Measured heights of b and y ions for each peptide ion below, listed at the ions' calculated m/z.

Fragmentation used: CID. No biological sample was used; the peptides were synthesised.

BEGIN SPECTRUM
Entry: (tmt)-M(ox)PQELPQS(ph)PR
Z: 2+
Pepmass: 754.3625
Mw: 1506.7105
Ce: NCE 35
peak,m/z,I(rel),Annotation
1,272.1717,10000,y2
2,377.2056,5400,b1
3,439.1701,600,y3
4,453.7077,200,y7++
5,474.2584,200,b2
6,517.7369,100,y8++
7,566.2634,3401,y9++
8,567.2286,800,y4
9,602.3170,900,b3
10,664.2814,9702,y5
11,731.3596,5200,b4
12,777.3655,3501,y6
13,844.4436,8301,b5
14,906.4081,300,y7
15,941.4964,400,b6
16,1034.4667,2400,y8
17,1069.5549,1200,b7
18,1131.5194,6499,y9
19,1236.5533,1100,b8
20,1333.6061,200,b9
END SPECTRUM

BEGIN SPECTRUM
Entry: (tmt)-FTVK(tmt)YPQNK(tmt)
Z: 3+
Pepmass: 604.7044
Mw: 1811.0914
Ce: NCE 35
peak,m/z,I(rel),Annotation
1,358.2186,700,y4++
2,376.2757,1100,y1
3,377.2386,1300,b1
4,439.7503,200,y5++
5,467.8099,4099,b4++
6,478.2863,600,b2
7,490.3187,1300,y2
8,549.3416,10000,b5++
9,577.3547,600,b3
10,597.8680,100,b6++
11,618.3773,2000,y3
12,661.8973,1500,b7++
13,667.9135,1300,y7++
14,715.4300,6001,y4
15,718.9188,4199,b8++
16,878.4933,1100,y5
17,934.6126,200,b4
18,1097.6759,500,b5
END SPECTRUM

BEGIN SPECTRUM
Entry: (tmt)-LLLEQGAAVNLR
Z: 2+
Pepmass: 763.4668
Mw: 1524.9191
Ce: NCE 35
peak,m/z,I(rel),Annotation
1,288.2030,300,y2
2,343.2543,7500,b1
3,402.2459,800,y3
4,414.7379,200,y8++
5,456.3383,9102,b2
6,479.2592,100,y9++
7,501.3144,900,y4
8,569.4224,6802,b3
9,572.3515,1500,y5
10,643.3886,1200,y6
11,698.4650,8398,b4
12,700.4100,5898,y7
13,826.5236,3799,b5
14,828.4686,8799,y8
15,883.5450,2500,b6
16,954.5822,3701,b7
17,957.5112,9702,y9
18,1025.6193,4500,b8
19,1070.5953,9902,y10
20,1124.6876,3101,b9
21,1183.6793,10000,y11
22,1238.7306,1700,b10
23,1351.8147,1600,b11
END SPECTRUM

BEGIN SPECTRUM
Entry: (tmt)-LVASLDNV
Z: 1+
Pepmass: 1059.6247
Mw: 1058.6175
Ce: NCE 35
peak,m/z,I(rel),Annotation
1,343.2543,800,b1
2,442.3227,1700,b2
3,513.3598,2000,b3
4,600.3918,2100,b4
5,713.4759,1600,b5
6,717.3777,100,y7
7,828.5028,10000,b6
8,942.5458,3101,b7
END SPECTRUM

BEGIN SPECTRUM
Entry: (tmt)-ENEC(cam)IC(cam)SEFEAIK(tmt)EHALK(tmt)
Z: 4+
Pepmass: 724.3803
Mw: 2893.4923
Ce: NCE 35
peak,m/z,I(rel),Annotation
1,349.2315,1000,y4++
2,359.2128,900,b1
3,376.2757,2600,y1
4,395.2570,400,y6+++
5,413.7528,200,y5++
6,432.9516,600,y7+++
7,456.6307,900,y8+++
8,473.2557,1400,b2
9,489.3598,4800,y2
10,499.6449,600,y9+++
11,548.6677,2800,y10+++
12,560.3969,5200,y3
13,591.6819,1300,y11+++
14,592.3818,3501,y6++
15,602.2983,1801,b3
16,620.6926,1600,y12+++
17,648.9238,3000,y7++
18,674.0361,3000,y13+++
19,684.4424,7402,y8++
20,697.4558,4900,y4
21,711.7308,1000,y14+++
22,748.9637,6899,y9++
23,762.3290,4700,b4
24,765.0743,600,y15+++
25,779.0415,2300,b15+++
26,802.7205,4700,b16+++
27,808.0886,900,y16+++
28,822.4979,10000,y10++
29,826.4984,1600,y5
30,840.4152,1500,b17+++
31,846.1028,1100,y17+++
32,875.4130,5898,b5
33,887.0192,2300,y11++
34,930.5352,7598,y12++
35,1010.5505,4600,y13++
36,1035.4437,4299,b6
37,1067.0925,400,y14++
38,1099.5292,3799,b14++
39,1122.4757,700,b7
40,1147.1079,100,y15++
41,1168.0586,100,b15++
42,1183.7563,100,y6
43,1211.6292,100,y16++
44,1251.5183,1801,b8
45,1268.6506,100,y17++
46,1398.5867,200,b9
47,1527.6293,100,b10
48,1598.6664,200,b11
49,1711.7505,100,b12
END SPECTRUM

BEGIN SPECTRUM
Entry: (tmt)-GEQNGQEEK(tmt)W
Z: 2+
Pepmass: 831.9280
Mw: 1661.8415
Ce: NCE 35
peak,m/z,I(rel),Annotation
1,287.1917,300,b1
2,416.2343,1700,b2
3,544.2928,1000,b3
4,562.3550,3501,y2
5,658.3358,1801,b4
6,691.3976,2400,y3
7,715.3572,2600,b5
8,729.8831,10000,b9++
9,820.4402,700,y4
10,843.4158,1100,b6
11,948.4988,400,y5
12,972.4584,2800,b7
13,1005.5203,1801,y6
14,1101.5010,3401,b8
15,1119.5632,1700,y7
16,1247.6218,1000,y8
17,1376.6644,200,y9
END SPECTRUM

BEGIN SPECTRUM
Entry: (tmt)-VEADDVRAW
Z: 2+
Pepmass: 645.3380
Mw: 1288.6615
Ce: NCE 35
peak,m/z,I(rel),Annotation
1,329.2386,400,b1
2,432.2354,100,y3
3,458.2812,700,b2
4,507.7745,1300,b7++
5,529.3184,500,b3
6,531.3038,10000,y4
7,543.2931,600,b8++
8,759.3722,9902,b5
9,761.3577,200,y6
10,832.3948,300,y7
11,858.4406,300,b6
12,961.4374,300,y8
END SPECTRUM

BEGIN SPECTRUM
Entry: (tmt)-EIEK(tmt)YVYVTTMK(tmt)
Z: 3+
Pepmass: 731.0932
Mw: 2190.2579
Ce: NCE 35
peak,m/z,I(rel),Annotation
1,359.2128,700,b1
2,376.2757,2200,y1
3,472.2969,600,b2
4,479.8023,1200,b4++
5,507.3162,1500,y2
6,561.3340,3999,b5++
7,601.3395,1100,b3
8,608.3639,2000,y3
9,610.8682,10000,b6++
10,617.3412,200,y8++
11,692.3998,8501,b7++
12,709.4116,4800,y4
13,741.9341,3501,b8++
14,792.4579,2400,b9++
15,795.9701,500,y9++
16,808.4800,1801,y5
17,842.9818,1200,b10++
18,860.4914,700,y10++
19,908.5020,300,b11++
20,917.0334,1200,y11++
21,958.5974,200,b4
22,971.5433,2900,y6
23,1070.6117,500,y7
24,1233.6750,300,y8
25,1482.8608,100,b8
END SPECTRUM

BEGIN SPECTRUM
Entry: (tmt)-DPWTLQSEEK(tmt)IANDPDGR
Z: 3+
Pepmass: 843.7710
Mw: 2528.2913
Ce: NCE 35
peak,m/z,I(rel),Annotation
1,345.1971,1100,b1
2,444.2201,3301,y4
3,607.8382,300,y9++
4,628.3292,300,b3
5,672.3595,200,y10++
6,673.2900,200,y6
7,729.3769,200,b4
8,744.3271,400,y7
9,780.3968,200,y12++
10,836.9510,100,b10++
11,857.4112,100,y8
12,893.4930,700,b11++
13,900.9681,100,y14++
14,929.0115,300,b12++
15,951.4919,200,y15++
16,970.5195,200,b6
17,986.0330,300,b13++
18,1043.5465,7798,b14++
19,1044.5316,10000,y16++
20,1093.0580,2900,y17++
21,1149.5863,5000,b16++
22,1178.0970,500,b17++
23,1186.5941,1200,b8
24,1315.6367,200,b9
END SPECTRUM

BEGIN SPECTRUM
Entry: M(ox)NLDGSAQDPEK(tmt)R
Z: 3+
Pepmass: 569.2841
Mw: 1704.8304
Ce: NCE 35
peak,m/z,I(rel),Annotation
1,262.0856,2200,b2
2,266.6920,900,y2++
3,375.1697,2600,b3
4,379.7397,7402,y4++
5,437.2532,1000,y5++
6,490.1966,1300,b4
7,501.2825,1000,y6++
8,536.8011,2800,y7++
9,547.2181,600,b5
10,580.3171,900,y8++
11,608.8278,5200,y9++
12,634.2501,200,b6
13,666.3412,10000,y10++
14,722.8833,7100,y11++
15,758.4722,200,y4
16,779.9048,900,y12++
17,948.3727,900,b9
END SPECTRUM

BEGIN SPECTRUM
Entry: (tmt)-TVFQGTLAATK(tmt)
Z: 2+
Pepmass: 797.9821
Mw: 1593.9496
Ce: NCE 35
peak,m/z,I(rel),Annotation
1,331.2179,3701,b1
2,376.2757,3799,y1
3,430.2863,5200,b2
4,477.3234,4800,y2
5,548.3605,5698,y3
6,577.3547,4900,b3
7,619.3976,7300,y4
8,705.4133,7798,b4
9,732.4817,4199,y5
10,762.4348,2200,b5
11,833.5294,2500,y6
12,863.4824,3799,b6
13,890.5508,10000,y7
14,976.5665,5000,b7
15,1018.6094,4199,y8
16,1047.6036,6602,b8
17,1118.6407,4199,b9
18,1165.6779,8599,y9
19,1219.6884,2100,b10
20,1264.7462,2900,y10
END SPECTRUM

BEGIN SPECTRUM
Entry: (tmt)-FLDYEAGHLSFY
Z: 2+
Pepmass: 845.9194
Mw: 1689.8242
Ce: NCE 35
peak,m/z,I(rel),Annotation
1,329.1496,345,y2
2,377.2386,345,b1
3,490.3227,345,b2
4,529.2657,345,y4
5,581.7902,10000,b8++
6,605.3496,4656,b3
7,638.3322,7759,b9++
8,666.3246,862,y5
9,681.8482,7588,b10++
10,723.3461,862,y6
11,755.3824,6553,b11++
12,768.4130,690,b4
13,794.3832,1035,y7
14,897.4556,3276,b5
15,968.4927,2241,b6
16,1025.5142,5347,b7
17,1086.4891,2069,y9
18,1162.5730,1897,b8
19,1201.5160,172,y10
20,1275.6571,345,b9
END SPECTRUM